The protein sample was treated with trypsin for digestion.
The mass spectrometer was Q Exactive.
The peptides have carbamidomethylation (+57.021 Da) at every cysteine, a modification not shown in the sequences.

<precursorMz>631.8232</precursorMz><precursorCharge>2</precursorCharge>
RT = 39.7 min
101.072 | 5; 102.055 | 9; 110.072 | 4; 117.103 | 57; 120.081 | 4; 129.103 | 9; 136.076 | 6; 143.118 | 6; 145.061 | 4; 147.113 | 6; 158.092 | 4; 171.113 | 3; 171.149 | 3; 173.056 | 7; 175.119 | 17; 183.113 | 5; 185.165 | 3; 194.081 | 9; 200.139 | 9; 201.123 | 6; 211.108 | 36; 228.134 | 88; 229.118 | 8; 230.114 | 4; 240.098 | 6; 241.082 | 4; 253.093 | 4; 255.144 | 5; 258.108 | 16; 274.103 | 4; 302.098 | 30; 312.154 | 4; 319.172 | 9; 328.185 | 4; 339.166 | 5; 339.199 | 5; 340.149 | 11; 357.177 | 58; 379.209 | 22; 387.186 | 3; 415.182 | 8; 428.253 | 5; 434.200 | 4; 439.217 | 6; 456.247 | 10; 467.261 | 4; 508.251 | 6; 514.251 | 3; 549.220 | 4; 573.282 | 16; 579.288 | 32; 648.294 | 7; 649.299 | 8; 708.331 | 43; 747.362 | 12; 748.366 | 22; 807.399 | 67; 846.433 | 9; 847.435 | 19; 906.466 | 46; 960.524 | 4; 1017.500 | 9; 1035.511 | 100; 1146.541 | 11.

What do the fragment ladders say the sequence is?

Converting the precursor at m/z 631.8232 (2+) to neutral mass gives 1261.632 Da.

With water plus a proton (19.018) as the starting point, the y ladder from the C-terminus reads:
y1 175.119: +156.101 = R
y3 379.209: +204.090 = perhaps F + G (order unknown)
y4 508.251: +129.042 = E
y5 579.288: +71.037 = A
y6 708.331: +129.043 = E
y7 807.399: +99.068 = V
y8 906.466: +99.067 = V
y9 1035.511: +129.045 = E
Last y ion to whole peptide (MH+): 227.13 = perhaps A + R, or L/I + N, or Q + V (order unknown)

The b ladder begins at 1.007 (a proton) and is read from the N-terminus:
b2 228.134: +227.127 = perhaps A + R, or L/I + N, or Q + V (order unknown)
b3 357.177: +129.043 = E
b4 456.247: +99.070 = V

So far the sequence reads [227.127 Da]EVVEAE[204.090 Da]R, with masses in place of the unread parts.

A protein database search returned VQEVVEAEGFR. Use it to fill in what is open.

- VQ: calculated 227.127, observed 227.127
- GF: calculated 204.090, observed 204.090
The peptide's calculated mass is 1261.630 Da.

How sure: firm, 99%
Annotation:
| m/z | ion |
|---|---|
| 101.072 | Q immonium |
| 102.055 | E immonium |
| 120.081 | F immonium |
| 158.092 | y1-NH3+ |
| 175.119 | y1+ |
| 200.139 | a2+ |
| 201.123 | int. EV-CO |
| 211.108 | b2-NH3+ |
| 228.134 | b2+ |
| 229.118 | int. EV |
| 230.114 | int. QE-CO |
| 240.098 | int. QE-H2O |
| 258.108 | int. QE |
| 328.185 | int. EVV |
| 339.166 | b3-H2O+ |
| 340.149 | b3-NH3+ |
| 357.177 | b3+ |
| 379.209 | y3+ |
| 428.253 | a4+ |
| 439.217 | b4-NH3+ |
| 456.247 | b4+ |
| 508.251 | y4+ |
| 573.282 | y10-H2O++ |
| 579.288 | y5+ |
| 708.331 | y6+ |
| 807.399 | y7+ |
| 906.466 | y8+ |
| 1017.500 | y9-H2O+ |
| 1035.511 | y9+ |
| 1146.541 | y10-NH3+ |